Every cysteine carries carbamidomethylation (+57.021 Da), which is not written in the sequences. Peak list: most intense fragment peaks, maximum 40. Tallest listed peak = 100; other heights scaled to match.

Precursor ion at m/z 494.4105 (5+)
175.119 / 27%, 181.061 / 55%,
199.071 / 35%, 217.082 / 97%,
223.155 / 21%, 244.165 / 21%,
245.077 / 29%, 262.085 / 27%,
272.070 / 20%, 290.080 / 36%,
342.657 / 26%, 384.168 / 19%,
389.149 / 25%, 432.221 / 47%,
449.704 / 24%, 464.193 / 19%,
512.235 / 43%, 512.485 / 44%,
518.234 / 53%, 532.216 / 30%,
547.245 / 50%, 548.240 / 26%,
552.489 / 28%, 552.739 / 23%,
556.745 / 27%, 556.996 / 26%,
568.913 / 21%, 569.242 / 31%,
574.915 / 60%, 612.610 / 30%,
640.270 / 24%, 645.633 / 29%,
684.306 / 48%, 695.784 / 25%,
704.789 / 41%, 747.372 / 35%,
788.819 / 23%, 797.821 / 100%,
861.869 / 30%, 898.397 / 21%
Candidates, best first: {"DECEVLKGEEEDHVDHDQER": 0.99}
PTMs: only the fixed ones
Elemental formula: C98H150N30O43S
Theoretical neutral mass: 2467.0194 Da
Error: -1.3 ppm
Bonds covered: 14 of 19
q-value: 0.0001
Species: Mus musculus
Residues whose order the peaks leave open: D1-E2, C3-E4, G8-E9, V14-D15, Q18-E19
Ions assigned: y(1) (175.119) | a(2) (217.082) | b(2) (245.077) | internal-EC-CO (262.085) | internal-EC-H2O (272.070) | internal-EC (290.080) | y(5)++ (342.657) | y(9)+++ (384.168) | internal-CEV (389.149) | y(3) (432.221) | y(7)++ (449.704) | y(8)++ (518.234) | y(13)+++ (532.216) | y(4) (547.245) | y(14)+++ (574.915) | y(15)+++ (612.610) | y(10)++ (640.270) | y(16)+++ (645.633) | y(5) (684.306) | y(11)-H2O++ (695.784) | y(11)++ (704.789) | y(13)-H2O++ (788.819) | y(13)++ (797.821) | y(14)++ (861.869) | y(7) (898.397)

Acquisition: The origin of the sample is Mus musculus. Recorded for this sample: strain: B16F10; material: cells; genotype: stable expression of TurboID-MFN2; extract: streptavidin pull-down of biotinylated proteins. Proteins were cut into peptides with trypsin. Spectra from Q Exactive, fragmentation method HCD.